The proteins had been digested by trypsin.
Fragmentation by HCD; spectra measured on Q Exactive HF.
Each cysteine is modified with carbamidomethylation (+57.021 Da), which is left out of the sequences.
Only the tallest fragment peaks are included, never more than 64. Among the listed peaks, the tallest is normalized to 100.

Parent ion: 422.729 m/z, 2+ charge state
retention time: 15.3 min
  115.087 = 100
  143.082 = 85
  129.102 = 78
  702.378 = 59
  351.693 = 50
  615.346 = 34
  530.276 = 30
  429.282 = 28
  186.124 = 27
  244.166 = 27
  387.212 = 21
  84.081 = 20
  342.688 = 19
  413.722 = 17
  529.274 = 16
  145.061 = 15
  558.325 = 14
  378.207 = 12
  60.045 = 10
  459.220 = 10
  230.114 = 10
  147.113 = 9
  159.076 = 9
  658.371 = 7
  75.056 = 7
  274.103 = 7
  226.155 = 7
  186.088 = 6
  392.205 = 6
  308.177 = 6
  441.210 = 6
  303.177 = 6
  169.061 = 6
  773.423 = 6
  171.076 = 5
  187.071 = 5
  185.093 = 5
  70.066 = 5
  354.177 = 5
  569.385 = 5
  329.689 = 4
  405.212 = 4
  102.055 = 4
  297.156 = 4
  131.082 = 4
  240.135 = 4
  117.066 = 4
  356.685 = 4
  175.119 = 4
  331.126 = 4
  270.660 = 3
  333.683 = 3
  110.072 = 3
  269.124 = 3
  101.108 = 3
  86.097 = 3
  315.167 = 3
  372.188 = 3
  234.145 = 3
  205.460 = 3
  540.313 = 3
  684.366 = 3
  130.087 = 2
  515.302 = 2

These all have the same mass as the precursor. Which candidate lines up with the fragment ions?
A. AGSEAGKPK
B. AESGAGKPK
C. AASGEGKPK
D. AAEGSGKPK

C fits best. Looking at matched b and y ions, we get 5 for A, 5 for B, 12 for C and 8 for D.

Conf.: 99%
Peak identities: y1 at 147.113, y2 at 244.166, y4 at 429.282, y5 at 558.325, y6 at 615.346, y6++ at 308.177, y7 at 702.378, y7++ at 351.693, y8 at 773.423, y8++ at 387.212, b2 at 143.082, b3 at 230.114, y1-H2O at 129.102, y1-NH3 at 130.087, y2-H2O at 226.155, y5-H2O at 540.313, y5-H2O++ at 270.660, y7-H2O at 684.366, y7-H2O++ at 342.688, y8-H2O++ at 378.207, b4-H2O at 269.124, a2 at 115.087, precursor-H2O++ at 413.722, internal SG-CO at 117.066, internal AS-CO at 131.082, internal SG at 145.061, internal AS at 159.076, internal GE-H2O at 169.061, internal GK at 186.124, internal GE at 187.071, internal SGE at 274.103, internal EGK-H2O at 297.156, internal EGK at 315.167, internal SGEG at 331.126, internal GEGK at 372.188, imm(S) at 60.045, imm(P) at 70.066, imm(K-NH3) at 84.081, imm(K) at 101.108, imm(E) at 102.055